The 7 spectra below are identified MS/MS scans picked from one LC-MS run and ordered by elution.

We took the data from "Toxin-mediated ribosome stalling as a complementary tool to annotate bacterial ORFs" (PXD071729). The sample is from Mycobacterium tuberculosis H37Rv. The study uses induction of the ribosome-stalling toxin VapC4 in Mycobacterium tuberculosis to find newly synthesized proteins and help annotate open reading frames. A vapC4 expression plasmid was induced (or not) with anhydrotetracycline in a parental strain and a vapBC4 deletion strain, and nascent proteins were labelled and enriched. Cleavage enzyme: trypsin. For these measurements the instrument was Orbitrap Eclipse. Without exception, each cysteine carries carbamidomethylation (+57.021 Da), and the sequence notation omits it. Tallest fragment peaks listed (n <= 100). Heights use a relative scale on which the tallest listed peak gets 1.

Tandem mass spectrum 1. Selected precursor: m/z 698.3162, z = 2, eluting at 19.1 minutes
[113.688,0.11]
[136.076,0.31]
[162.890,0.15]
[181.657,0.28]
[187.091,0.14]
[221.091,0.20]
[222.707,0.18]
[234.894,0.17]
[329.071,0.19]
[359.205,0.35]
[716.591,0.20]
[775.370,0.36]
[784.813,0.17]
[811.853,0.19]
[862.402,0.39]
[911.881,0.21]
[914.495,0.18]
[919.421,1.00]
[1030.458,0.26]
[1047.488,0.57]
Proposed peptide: YGQQGSGSGQSPSR
Est. probability: 90%
Not ruled out: nothing close
Bonds covered: 6 of 13
Labelled peaks: y3 = 359.205, y8 = 775.370, y9 = 862.402, y10 = 919.421, y11 = 1047.488, b2 = 221.091, y11-NH3 = 1030.458, imm(Y) = 136.076

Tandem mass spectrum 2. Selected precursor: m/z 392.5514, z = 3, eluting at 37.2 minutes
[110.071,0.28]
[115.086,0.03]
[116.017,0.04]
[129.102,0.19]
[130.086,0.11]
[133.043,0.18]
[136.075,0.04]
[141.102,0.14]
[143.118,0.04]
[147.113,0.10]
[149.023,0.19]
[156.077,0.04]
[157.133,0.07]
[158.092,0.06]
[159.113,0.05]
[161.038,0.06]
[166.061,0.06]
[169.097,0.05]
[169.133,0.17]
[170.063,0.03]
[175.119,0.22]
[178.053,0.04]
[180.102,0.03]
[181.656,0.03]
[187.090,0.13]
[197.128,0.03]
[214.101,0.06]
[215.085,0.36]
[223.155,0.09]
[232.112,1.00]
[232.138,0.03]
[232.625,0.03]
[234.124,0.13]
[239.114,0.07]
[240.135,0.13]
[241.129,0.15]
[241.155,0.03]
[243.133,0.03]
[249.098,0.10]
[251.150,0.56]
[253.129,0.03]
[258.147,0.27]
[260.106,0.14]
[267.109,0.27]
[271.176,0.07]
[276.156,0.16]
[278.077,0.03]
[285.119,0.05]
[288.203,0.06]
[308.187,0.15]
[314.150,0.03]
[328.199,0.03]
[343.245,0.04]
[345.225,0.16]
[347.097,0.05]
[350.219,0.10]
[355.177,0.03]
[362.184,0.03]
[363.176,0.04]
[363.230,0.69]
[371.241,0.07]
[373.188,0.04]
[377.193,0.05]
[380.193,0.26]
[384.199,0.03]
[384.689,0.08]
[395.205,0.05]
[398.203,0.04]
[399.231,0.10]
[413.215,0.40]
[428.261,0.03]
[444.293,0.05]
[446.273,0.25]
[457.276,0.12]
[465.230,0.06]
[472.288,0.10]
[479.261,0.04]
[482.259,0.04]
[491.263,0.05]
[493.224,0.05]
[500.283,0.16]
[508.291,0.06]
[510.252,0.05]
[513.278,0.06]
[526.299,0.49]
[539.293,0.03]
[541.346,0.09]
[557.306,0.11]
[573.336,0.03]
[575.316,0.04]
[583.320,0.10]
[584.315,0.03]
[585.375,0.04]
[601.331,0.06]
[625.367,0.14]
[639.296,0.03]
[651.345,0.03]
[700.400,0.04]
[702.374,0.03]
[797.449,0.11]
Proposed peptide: TRIETETGIR
Est. probability: 90%
Not ruled out: nothing close
Bonds covered: 7 of 9
Labelled peaks: y1 = 175.119, y2 = 288.203, y3 = 345.225, y4 = 446.273, y5 = 575.316, b3 = 371.241, b4 = 500.283, b5 = 601.331, y1-NH3 = 158.092, y2-NH3 = 271.176, y3-NH3 = 328.199, y4-H2O = 428.261, y5-H2O = 557.306, b2-NH3 = 241.129, b5-H2O = 583.320, a3 = 343.245, a4 = 472.288, a5 = 573.336
Probable co-eluting peptide: LAPVPDKPAAAK, charge 3, m/z 393.24; its peaks: y1 = 147.113, y5 = 457.276, y6 = 585.375, y7 = 700.400, y8 = 797.449

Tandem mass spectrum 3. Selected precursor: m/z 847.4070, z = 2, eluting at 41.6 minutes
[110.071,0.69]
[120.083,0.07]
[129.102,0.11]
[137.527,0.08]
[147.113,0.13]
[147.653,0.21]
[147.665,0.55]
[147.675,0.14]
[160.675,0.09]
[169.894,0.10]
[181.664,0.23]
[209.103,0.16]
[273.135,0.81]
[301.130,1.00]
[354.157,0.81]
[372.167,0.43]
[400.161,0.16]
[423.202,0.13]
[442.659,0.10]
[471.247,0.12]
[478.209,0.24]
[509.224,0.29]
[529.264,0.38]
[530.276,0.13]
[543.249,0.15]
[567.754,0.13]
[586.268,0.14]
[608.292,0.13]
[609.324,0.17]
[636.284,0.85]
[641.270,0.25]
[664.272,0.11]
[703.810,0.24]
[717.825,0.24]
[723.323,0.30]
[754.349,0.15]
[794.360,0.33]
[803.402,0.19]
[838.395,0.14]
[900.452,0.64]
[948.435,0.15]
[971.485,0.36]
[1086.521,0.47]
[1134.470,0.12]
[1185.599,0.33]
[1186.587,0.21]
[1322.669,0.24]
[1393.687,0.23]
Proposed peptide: HYAHVDAPGHADYIK
Est. probability: 99%
Not ruled out: nothing close
Bonds covered: 12 of 14
Labelled peaks: y1 = 147.113, y5 = 609.324, y7 = 803.402, y8 = 900.452, y9 = 971.485, y10 = 1086.521, y11 = 1185.599, y12 = 1322.669, y13 = 1393.687, b2 = 301.130, b3 = 372.167, b4 = 509.224, b5 = 608.292, b6 = 723.323, b7 = 794.360, b9 = 948.435, b10(2+) = 543.249, b12(2+) = 636.284, b13(2+) = 717.825, y1-H2O = 129.102, b3-H2O = 354.157, a2 = 273.135, p-H2O(2+) = 838.395, int(AH) = 209.103, int(AHVD) = 423.202, int(PGHADY) = 641.270, imm(H) = 110.071

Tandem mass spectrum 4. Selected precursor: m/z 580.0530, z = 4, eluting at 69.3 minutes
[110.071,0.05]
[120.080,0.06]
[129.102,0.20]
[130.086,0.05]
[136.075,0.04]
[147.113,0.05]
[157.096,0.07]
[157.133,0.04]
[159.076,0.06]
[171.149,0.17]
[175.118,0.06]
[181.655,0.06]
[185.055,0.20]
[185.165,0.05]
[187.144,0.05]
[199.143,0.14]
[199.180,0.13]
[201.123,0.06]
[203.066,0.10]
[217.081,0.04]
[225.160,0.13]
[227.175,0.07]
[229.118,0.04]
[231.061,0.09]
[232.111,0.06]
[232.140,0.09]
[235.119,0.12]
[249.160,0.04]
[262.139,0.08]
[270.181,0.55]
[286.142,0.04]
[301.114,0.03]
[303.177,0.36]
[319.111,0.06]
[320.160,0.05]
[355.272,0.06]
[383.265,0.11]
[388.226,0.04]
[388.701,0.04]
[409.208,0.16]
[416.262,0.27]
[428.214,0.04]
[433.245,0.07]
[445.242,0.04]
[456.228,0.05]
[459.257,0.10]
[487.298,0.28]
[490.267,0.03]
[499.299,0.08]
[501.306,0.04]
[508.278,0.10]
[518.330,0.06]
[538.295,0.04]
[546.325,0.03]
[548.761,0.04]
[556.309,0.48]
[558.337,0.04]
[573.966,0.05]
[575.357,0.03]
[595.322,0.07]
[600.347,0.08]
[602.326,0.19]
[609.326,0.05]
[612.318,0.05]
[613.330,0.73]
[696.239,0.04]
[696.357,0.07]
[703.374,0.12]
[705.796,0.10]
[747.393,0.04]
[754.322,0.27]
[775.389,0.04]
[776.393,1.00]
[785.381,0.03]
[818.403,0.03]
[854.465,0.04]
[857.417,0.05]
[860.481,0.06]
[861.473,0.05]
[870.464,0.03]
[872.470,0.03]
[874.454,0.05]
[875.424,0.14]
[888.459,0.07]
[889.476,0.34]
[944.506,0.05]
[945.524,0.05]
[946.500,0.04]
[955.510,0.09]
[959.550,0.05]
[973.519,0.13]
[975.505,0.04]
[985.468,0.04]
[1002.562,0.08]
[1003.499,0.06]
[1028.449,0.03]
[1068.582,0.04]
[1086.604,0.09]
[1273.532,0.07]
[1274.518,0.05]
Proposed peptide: VVVTKDETTIVEGAGDTDAIAGR
Est. probability: 99%
Not ruled out: nothing close
Bonds covered: 13 of 22
Labelled peaks: y1 = 175.118, y2 = 232.140, y3 = 303.177, y4 = 416.262, y5 = 487.298, y6 = 602.326, y7 = 703.374, y8 = 818.403, y9 = 875.424, b2 = 199.143, b8 = 872.470, b9 = 973.519, b10 = 1086.604, y9-H2O = 857.417, y11-H2O = 985.468, b8-H2O = 854.465, b9-H2O = 955.510, a2 = 171.149, a9 = 945.524, int(VEG) = 286.142, int(GAGD) = 301.114

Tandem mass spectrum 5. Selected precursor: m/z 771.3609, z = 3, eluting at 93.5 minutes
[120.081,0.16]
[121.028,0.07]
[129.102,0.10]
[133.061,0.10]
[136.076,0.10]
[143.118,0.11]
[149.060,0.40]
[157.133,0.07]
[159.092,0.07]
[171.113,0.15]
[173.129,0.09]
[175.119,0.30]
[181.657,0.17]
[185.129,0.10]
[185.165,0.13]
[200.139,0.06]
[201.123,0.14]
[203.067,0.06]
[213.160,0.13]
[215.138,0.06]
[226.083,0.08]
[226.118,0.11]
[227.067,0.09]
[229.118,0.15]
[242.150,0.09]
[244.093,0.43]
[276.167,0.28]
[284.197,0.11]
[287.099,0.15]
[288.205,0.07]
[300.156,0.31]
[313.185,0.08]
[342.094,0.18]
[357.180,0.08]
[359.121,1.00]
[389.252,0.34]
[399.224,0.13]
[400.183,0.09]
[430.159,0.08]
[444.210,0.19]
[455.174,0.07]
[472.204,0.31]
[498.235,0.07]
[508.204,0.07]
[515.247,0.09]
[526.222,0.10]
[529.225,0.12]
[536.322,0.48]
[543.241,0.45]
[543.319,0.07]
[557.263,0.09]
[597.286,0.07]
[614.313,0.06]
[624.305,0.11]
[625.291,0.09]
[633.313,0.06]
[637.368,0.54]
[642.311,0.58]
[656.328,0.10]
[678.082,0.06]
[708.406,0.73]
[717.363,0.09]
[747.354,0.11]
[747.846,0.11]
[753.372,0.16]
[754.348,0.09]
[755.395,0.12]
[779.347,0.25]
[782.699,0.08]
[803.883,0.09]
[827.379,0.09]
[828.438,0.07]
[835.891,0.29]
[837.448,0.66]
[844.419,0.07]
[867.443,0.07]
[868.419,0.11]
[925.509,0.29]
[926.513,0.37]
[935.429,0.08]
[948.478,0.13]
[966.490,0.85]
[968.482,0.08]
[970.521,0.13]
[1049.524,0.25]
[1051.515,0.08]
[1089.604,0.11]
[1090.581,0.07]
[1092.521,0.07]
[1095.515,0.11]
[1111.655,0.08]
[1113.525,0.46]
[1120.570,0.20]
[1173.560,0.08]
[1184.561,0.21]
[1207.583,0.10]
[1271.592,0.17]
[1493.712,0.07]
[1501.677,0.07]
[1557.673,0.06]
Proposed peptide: DQDIAVIGGGDSAM[+15.9949]EEATFLTR
Est. probability: 99%
Not ruled out: nothing close
Bonds covered: 17 of 21
Labelled peaks: y1 = 175.119, y2 = 276.167, y3 = 389.252, y4 = 536.322, y5 = 637.368, y6 = 708.406, y7 = 837.448, y8 = 966.490, y9 = 1113.525, y9(2+) = 557.263, y10 = 1184.561, y11 = 1271.592, y15 = 1557.673, y15(2+) = 779.347, y16(2+) = 835.891, b2 = 244.093, b3 = 359.121, b4 = 472.204, b5 = 543.241, b6 = 642.311, b7 = 755.395, y8-H2O = 948.478, y9-CH4SO = 1049.524, y9-H2O = 1095.515, y10-CH4SO = 1120.570, y16-NH3(2+) = 827.379, y19-H2O(2+) = 968.482, b2-H2O = 226.083, b2-NH3 = 227.067, b3-NH3 = 342.094, b4-NH3 = 455.174, b6-H2O = 624.305, a4 = 444.210, a5 = 515.247, a6 = 614.313, int(AV-CO) = 143.118, int(IA-CO) = 157.133, int(AV) = 171.113, int(IA) = 185.129, int(VI-CO) = 185.165, int(DI-CO) = 201.123, int(DS) = 203.067, int(VI) = 213.160, int(LT) = 215.138, int(DI) = 229.118, int(IAV) = 284.197, int(GGGD) = 287.099, int(DIA) = 300.156, int(QDI) = 357.180, int(DIAV) = 399.224, imm(F) = 120.081

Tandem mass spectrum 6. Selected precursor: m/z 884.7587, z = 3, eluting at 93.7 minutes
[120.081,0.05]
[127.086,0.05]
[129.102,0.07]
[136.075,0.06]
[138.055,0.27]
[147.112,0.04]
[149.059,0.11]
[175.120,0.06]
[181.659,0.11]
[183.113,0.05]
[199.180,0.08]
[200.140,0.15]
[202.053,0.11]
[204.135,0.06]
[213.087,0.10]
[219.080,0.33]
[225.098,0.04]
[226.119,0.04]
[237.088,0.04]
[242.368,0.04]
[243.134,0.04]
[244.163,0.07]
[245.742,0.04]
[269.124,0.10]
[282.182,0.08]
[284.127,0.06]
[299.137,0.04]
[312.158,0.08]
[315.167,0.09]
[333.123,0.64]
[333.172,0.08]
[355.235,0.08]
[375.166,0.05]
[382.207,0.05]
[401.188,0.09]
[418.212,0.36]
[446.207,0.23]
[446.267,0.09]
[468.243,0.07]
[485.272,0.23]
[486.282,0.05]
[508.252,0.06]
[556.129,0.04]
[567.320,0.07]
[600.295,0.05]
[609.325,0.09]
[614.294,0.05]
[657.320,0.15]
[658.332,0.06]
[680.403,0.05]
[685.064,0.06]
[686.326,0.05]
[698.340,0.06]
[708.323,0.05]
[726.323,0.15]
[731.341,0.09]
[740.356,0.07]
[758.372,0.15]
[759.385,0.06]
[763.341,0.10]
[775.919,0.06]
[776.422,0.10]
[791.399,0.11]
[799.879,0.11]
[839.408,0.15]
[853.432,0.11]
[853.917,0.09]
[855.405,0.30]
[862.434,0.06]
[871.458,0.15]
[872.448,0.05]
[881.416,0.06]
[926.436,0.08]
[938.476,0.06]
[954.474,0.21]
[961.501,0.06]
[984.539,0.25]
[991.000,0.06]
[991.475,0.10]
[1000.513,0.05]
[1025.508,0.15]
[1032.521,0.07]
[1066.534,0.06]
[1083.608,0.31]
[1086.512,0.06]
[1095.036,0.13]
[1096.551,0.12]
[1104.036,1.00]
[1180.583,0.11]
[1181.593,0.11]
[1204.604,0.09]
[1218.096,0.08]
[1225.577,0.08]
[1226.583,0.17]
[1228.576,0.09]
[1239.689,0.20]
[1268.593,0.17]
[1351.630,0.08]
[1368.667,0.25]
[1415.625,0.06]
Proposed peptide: AM[+15.9949]NIPEGAFSHISTGGGASLEYLEGK
Est. probability: 99%
Not ruled out: nothing close
Bonds covered: 15 of 25
Labelled peaks: y1 = 147.112, y2 = 204.135, y3 = 333.172, y4 = 446.267, y5 = 609.325, y8 = 938.476, y10 = 1066.534, y12 = 1180.583, y14 = 1368.667, y17(2+) = 853.432, y20(2+) = 991.000, y22(2+) = 1104.036, b2 = 219.080, b3 = 333.123, b4 = 446.207, b13(2+) = 686.326, y1-H2O = 129.102, y3-H2O = 315.167, y14-NH3 = 1351.630, y22-H2O(2+) = 1095.036, b3-CH4SO = 269.124, b4-CH4SO = 382.207, a4 = 418.212, int(PEG) = 284.127, imm(F) = 120.081, imm(Y) = 136.075, y12 iso1 = 1181.593

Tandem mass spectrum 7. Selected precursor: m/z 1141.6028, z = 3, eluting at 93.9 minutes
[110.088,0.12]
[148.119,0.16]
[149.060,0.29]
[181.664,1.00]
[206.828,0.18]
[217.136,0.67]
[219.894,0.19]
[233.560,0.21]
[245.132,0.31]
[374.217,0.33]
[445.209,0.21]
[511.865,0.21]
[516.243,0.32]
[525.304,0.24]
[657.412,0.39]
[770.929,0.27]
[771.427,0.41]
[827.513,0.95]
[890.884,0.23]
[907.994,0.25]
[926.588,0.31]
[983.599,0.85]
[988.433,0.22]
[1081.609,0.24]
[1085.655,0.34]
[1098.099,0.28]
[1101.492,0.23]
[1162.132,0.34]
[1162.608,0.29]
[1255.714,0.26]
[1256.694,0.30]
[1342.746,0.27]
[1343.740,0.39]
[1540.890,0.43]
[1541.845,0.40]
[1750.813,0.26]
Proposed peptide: MIEAAEASGQLKPGGTIVEPTSGNTGVGLALVAQR
Est. probability: 90%
Not ruled out: nothing close
Bonds covered: 12 of 34
Labelled peaks: y3 = 374.217, y6 = 657.412, y8 = 827.513, y9 = 926.588, y10 = 983.599, y13 = 1255.714, y14 = 1342.746, y16(2+) = 770.929, b2 = 245.132, b4 = 445.209, b5 = 516.243, b10 = 988.433, a2 = 217.136, int(PGGTIV) = 525.304, y16(2+) iso1 = 771.427, y14 iso1 = 1343.740